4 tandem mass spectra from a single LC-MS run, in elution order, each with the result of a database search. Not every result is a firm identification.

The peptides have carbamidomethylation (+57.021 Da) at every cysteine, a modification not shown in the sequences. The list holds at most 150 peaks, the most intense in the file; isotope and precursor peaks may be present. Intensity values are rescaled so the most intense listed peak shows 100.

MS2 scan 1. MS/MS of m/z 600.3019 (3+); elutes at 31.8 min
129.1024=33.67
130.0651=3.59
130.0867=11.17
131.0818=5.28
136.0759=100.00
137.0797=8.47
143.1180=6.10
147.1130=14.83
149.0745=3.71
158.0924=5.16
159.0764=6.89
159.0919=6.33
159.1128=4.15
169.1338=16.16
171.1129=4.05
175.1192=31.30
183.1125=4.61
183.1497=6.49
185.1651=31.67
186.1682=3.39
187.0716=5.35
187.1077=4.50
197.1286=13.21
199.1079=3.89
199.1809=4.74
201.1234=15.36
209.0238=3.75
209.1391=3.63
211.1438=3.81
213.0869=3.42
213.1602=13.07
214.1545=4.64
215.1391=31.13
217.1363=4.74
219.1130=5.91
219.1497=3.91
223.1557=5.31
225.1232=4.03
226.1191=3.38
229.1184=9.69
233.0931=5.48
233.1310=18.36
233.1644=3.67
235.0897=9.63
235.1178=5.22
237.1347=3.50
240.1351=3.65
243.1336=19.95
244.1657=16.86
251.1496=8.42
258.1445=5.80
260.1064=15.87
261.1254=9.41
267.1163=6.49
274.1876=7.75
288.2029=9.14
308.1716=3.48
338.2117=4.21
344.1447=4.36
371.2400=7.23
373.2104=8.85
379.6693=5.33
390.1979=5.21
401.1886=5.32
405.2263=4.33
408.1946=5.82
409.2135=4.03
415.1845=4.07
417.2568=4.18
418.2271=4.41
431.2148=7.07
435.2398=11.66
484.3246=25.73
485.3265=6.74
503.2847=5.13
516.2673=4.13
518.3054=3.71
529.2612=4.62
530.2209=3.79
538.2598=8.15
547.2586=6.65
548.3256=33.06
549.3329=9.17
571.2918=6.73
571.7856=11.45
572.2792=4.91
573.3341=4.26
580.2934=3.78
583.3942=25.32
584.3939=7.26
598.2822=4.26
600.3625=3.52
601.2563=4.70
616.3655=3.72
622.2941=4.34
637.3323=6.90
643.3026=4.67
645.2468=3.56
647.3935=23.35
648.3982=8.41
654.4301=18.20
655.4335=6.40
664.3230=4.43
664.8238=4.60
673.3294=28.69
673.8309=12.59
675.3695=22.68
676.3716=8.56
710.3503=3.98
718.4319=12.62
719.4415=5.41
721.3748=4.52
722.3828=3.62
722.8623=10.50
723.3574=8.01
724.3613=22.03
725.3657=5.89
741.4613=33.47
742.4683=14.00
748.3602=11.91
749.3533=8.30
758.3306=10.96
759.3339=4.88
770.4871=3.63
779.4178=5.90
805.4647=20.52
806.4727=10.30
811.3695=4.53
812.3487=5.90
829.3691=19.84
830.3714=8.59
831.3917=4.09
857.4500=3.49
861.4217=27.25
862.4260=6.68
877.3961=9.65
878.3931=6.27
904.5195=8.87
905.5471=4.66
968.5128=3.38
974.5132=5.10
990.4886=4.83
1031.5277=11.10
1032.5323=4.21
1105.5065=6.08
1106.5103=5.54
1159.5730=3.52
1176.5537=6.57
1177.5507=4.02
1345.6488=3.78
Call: LDDKGNDAYSAVLM[+15.9949]IR picked at isotope +2
ID confidence: 99%
Backbone bonds with an ion: 13 of 15
Fragment assignments:
| m/z | ion |
|---|---|
| 136.08 | Imm-Y |
| 741.46 | y7-CH4SO |
| 548.33 | y4 |
| 175.12 | y1 |
| 484.32 | y4-CH4SO |
| 583.39 | y5-CH4SO |
| 647.39 | y5 |
| 805.46 | y7 |
| 829.37 | b8 |
| 654.43 | y6-CH4SO |
| 201.12 | a2 |
| 742.47 | y7-CH4SO iso1 |
| 718.43 | y6 |
| 435.24 | y3 |
| 758.33 | b7 |
| 806.47 | y7 iso1 |
| 229.12 | b2 |
| 549.33 | y4 iso1 |
| 288.20 | y2 |
| 904.52 | y8-CH4SO |
| 830.37 | b8 iso1 |
| 137.08 | Imm-Y iso1 |
| 648.40 | y5 iso1 |
| 584.39 | y5-CH4SO iso1 |
| 371.24 | y3-CH4SO |
| 485.33 | y4-CH4SO iso1 |
| 655.43 | y6-CH4SO iso1 |
| 812.35 | b8-NH3 |
| 258.14 | int SAV |
| 719.44 | y6 iso1 |
| 379.67 | b7++ |
| 158.09 | y1-NH3 |
| 759.33 | b7 iso1 |
| 643.30 | b6 |
| 529.26 | b5 |
| 811.37 | b8-H2O |
| 344.14 | b3 |
| 415.18 | b8++ |
| 240.14 | int SAV-H2O |
| 968.51 | y8 |

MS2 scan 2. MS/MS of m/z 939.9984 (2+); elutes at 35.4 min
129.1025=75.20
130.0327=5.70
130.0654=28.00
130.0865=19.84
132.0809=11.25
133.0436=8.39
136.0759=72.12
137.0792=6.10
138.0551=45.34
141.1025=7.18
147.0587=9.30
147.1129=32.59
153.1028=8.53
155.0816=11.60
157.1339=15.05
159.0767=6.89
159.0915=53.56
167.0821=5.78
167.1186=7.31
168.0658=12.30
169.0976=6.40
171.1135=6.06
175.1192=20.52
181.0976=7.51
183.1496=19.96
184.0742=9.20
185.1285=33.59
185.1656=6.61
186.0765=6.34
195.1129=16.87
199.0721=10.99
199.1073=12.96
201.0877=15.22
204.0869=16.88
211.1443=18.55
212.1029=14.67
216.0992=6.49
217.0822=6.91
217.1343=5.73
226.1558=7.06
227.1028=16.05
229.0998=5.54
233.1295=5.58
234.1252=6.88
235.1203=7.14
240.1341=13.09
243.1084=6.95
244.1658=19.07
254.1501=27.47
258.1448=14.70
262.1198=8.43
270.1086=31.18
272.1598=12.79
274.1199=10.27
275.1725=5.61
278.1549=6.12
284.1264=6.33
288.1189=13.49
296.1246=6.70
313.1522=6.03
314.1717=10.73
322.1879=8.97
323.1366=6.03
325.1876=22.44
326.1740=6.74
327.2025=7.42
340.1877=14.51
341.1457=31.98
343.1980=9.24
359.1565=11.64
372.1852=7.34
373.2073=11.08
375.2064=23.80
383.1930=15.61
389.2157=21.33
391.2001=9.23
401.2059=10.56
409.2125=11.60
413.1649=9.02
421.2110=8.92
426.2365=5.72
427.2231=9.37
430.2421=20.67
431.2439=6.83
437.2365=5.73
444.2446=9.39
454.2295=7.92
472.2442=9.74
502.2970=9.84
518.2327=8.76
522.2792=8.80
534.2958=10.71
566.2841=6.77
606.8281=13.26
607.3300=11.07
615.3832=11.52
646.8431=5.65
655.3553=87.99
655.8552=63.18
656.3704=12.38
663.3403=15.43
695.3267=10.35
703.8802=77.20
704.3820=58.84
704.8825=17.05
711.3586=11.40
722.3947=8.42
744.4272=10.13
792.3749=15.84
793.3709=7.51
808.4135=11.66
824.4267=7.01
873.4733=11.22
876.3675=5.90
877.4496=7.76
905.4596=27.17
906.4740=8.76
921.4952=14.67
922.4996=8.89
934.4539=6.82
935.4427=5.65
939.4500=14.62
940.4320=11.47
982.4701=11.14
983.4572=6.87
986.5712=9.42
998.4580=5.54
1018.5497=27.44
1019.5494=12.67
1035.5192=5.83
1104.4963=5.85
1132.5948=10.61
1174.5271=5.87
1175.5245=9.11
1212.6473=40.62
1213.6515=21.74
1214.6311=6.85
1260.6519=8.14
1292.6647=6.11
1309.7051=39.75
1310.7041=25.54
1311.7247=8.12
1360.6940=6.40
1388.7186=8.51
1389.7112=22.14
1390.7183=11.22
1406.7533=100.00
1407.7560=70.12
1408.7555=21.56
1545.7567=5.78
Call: LAESAPPPEIEELINQK picked at isotope +1
ID confidence: 99%
Backbone bonds with an ion: 13 of 16
Fragment assignments:
| m/z | ion |
|---|---|
| 1406.75 | y12 |
| 655.36 | y11++ |
| 703.88 | y12++ |
| 129.10 | y1-H2O |
| 1407.76 | y12 iso1 |
| 655.86 | y11++ iso1 |
| 704.38 | y12++ iso1 |
| 1212.65 | y10 |
| 1309.71 | y11 |
| 185.13 | b2 |
| 147.11 | y1 |
| 270.11 | int AES-H2O |
| 1310.70 | y11 iso1 |
| 1213.65 | y10 iso1 |
| 1408.76 | y12 iso2 |
| 389.22 | y3 |
| 130.09 | y1-NH3 |
| 704.88 | y12++ iso2 |
| 383.19 | b4-H2O |
| 663.34 | int PPPEIE |
| 157.13 | a2 |
| 258.14 | y2-NH3 |
| 340.19 | int PEI |
| 288.12 | int AES |
| 606.83 | y10++ |
| 359.16 | int AESA |
| 615.38 | y5 |
| 711.36 | int PEIEEL |
| 873.47 | y7 |
| 373.21 | a4 |
| 607.33 | y10++ iso1 |
| 314.17 | b3 |
| 534.30 | int PPPEI |
| 401.21 | b4 |
| 695.33 | int PPEIEE |
| 744.43 | y6 |
| 502.30 | y4 |
| 472.24 | b5 |
| 444.24 | a5 |
| 421.21 | int PPPE |
| 454.23 | b5-H2O |
| 372.19 | y3-NH3 |
| 167.12 | b2-H2O |
| 566.28 | int PPEIE |
| 1292.66 | y11-NH3 |
| 646.84 | y11-NH3++ |
| 275.17 | y2 |

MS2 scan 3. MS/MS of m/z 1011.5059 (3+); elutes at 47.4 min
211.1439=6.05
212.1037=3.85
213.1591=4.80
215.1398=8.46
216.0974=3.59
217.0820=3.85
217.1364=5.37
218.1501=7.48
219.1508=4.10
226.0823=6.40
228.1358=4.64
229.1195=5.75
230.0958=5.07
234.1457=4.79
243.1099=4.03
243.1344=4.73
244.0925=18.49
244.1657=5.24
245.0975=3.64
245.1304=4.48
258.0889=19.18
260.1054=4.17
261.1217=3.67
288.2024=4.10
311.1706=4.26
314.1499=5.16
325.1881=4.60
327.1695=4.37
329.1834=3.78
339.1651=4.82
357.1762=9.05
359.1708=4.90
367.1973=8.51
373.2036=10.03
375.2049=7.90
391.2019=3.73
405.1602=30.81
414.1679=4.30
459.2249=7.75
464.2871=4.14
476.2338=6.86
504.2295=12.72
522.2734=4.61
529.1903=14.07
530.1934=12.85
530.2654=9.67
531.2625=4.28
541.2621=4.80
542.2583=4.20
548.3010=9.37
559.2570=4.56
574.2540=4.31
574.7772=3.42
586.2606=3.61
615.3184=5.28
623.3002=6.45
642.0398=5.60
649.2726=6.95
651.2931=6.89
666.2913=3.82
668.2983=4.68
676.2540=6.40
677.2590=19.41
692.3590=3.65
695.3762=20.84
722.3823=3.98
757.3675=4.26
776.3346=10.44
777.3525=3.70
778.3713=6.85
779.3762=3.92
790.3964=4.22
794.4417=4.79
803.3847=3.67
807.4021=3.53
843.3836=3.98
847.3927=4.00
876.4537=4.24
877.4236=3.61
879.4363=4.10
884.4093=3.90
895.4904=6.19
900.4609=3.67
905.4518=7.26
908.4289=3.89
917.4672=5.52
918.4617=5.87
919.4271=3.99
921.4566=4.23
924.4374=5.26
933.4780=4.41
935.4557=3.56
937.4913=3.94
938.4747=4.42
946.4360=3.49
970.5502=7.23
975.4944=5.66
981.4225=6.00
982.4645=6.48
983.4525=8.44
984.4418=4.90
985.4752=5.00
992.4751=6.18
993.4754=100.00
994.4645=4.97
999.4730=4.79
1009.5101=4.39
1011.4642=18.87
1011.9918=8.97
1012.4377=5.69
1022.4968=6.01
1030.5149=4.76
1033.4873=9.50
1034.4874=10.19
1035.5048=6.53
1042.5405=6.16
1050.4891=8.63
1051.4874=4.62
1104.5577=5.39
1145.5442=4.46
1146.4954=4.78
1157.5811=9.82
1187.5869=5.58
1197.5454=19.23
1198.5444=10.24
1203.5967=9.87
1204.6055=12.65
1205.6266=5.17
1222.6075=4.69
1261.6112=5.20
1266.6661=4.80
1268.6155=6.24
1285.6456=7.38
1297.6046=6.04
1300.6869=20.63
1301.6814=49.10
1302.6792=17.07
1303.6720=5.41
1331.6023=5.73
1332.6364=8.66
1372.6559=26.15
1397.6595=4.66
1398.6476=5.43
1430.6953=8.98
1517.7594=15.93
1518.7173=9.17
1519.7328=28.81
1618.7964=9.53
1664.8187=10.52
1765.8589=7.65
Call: IMQELYTNGPLVAGFTVYEDFLYYGK picked at isotope +1
ID confidence: 50%
Competing matches: IMQELYTN[+0.9840]GPLVAGFTVYEDFLYYGK - 35%
Fragment assignments, assuming the first:
| m/z | ion |
|---|---|
| 993.48 | b8 |
| 1197.55 | y9 |
| 1198.54 | y9 iso1 |
| 1034.49 | y8 |
| 530.27 | y4 |
| 1050.49 | b9 |
| 367.20 | y3 |
| 905.45 | y7 |
| 778.37 | b6 |
| 1022.50 | a9 |
| 217.14 | a2 |
| 615.32 | b5 |
| 1397.66 | y11 |
| 1051.49 | b9 iso1 |
| 245.13 | b2 |
| 879.44 | b7 |
| 779.38 | b6 iso1 |
| 877.42 | y15-H2O++ |

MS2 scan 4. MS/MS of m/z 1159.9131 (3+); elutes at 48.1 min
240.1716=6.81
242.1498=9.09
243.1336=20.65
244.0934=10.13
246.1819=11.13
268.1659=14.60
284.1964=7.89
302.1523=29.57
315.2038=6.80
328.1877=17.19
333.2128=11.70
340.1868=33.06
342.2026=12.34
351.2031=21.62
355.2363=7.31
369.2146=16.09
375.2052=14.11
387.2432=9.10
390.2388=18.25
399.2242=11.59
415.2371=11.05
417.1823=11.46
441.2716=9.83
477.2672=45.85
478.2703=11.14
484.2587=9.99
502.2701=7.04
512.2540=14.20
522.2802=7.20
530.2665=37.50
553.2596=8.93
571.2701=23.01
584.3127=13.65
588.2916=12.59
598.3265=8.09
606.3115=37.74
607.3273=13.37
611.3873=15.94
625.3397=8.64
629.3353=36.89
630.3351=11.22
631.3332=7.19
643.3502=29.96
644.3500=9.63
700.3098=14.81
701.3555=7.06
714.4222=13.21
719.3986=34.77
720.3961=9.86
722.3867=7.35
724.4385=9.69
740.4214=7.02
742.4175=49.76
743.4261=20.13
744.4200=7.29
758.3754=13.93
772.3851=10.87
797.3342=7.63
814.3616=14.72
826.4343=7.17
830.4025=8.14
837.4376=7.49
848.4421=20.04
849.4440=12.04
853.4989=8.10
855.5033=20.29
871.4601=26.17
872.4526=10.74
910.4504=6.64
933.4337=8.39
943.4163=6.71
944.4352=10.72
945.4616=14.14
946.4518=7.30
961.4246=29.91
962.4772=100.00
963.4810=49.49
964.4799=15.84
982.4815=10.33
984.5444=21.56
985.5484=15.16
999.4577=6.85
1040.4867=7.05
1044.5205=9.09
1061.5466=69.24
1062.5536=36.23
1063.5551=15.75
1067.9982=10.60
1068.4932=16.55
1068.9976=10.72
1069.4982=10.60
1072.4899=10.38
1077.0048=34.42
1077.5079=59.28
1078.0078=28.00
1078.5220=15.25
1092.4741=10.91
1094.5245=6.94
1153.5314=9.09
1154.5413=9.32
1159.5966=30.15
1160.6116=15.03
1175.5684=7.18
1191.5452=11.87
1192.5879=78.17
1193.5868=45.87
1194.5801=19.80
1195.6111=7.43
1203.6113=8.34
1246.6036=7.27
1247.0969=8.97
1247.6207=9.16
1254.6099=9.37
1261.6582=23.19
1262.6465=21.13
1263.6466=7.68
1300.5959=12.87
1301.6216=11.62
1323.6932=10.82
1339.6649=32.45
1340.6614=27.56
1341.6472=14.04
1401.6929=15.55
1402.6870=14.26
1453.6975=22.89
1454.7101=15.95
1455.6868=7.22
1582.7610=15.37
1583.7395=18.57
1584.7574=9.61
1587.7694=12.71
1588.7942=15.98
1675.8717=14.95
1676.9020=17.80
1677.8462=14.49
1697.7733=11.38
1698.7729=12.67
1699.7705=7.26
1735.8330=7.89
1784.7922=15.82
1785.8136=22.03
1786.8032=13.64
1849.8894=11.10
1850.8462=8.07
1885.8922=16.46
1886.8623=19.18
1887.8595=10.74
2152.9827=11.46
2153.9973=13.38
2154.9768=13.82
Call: MGLIDLVIEPLEPGLTSDENFMVNELESGSVK picked at isotope +2
ID confidence: 99%
Backbone bonds with an ion: 24 of 31
Fragment assignments:
| m/z | ion |
|---|---|
| 962.48 | y9 |
| 1192.59 | y11 |
| 1061.55 | y10 |
| 1077.51 | y20++ iso1 |
| 742.42 | b7 |
| 963.48 | y9 iso1 |
| 1193.59 | y11 iso1 |
| 477.27 | y5 |
| 606.31 | y6 |
| 530.27 | b5 |
| 1062.55 | y10 iso1 |
| 719.40 | y7 |
| 1077.00 | y20++ |
| 340.19 | int IEP |
| 1339.66 | y12 |
| 643.35 | b6 |
| 302.15 | b3 |
| 1078.01 | y20++ iso2 |
| 1340.66 | y12 iso1 |
| 571.27 | int PGLTSD |
| 1453.70 | y13 |
| 984.54 | b9 |
| 243.13 | int IE |
| 855.50 | b8 |
| 743.43 | b7 iso1 |
| 848.44 | y8 |
| 1194.58 | y11 iso2 |
| 390.24 | y4 |
| 328.19 | int DLV |
| 1068.49 | y20-NH3++ |
| 369.21 | int PGLT |
| 1454.71 | y13 iso1 |
| 964.48 | y9 iso2 |
| 1784.79 | y16 |
| 1063.56 | y10 iso2 |
| 1582.76 | y14 |
| 985.55 | b9 iso1 |
| 268.17 | int PGL |
| 512.25 | b5-H2O |
| 945.46 | y9-NH3 |
| 2154.00 | y20 iso1 |
| 714.42 | a7 |
| 1587.77 | y29++ |
| 1698.77 | y15 iso1 |
| 588.29 | y6-H2O |
| 342.20 | int LID |
| 849.44 | y8 iso1 |
| 333.21 | y3 |
| 399.22 | int GLID |
| 2152.98 | y20 |
| 1697.77 | y15 |
| 478.27 | y5 iso1 |
| 246.18 | y2 |
| 415.24 | b4 |
| 1069.00 | y20-NH3++ iso1 |
| 1068.00 | y20-H2O++ |
| 1069.50 | y20-NH3++ iso2 |
| 244.09 | int EN |
| 720.40 | y7 iso1 |
| 441.27 | int IDLV |
| 644.35 | b6 iso1 |
| 387.24 | a4 |
| 1044.52 | y10-NH3 |
| 1247.10 | y23++ iso1 |
| 625.34 | b6-H2O |
| 284.20 | int GLI |
| 1246.60 | y23++ |
| 1699.77 | y15 iso2 |
| 522.28 | y10-H2O++ |
| 1175.57 | y11-NH3 |
| 502.27 | a5 |
| 315.20 | y3-H2O |
| 943.42 | y17++ |

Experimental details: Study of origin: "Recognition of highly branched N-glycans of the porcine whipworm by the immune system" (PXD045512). Organism: Trichuris suis. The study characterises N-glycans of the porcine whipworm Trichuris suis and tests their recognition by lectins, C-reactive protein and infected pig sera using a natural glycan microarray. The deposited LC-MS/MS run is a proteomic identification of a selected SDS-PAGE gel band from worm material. SDS-PAGE band excised, reduced, alkylated, in-gel trypsin digestion; nano-LC on Acclaim PepMap C18 (25 cm) with acetonitrile/formic acid gradient; Q Exactive HF Orbitrap, positive mode, top-10 HCD data-dependent acquisition. Peptides were generated by digestion with trypsin.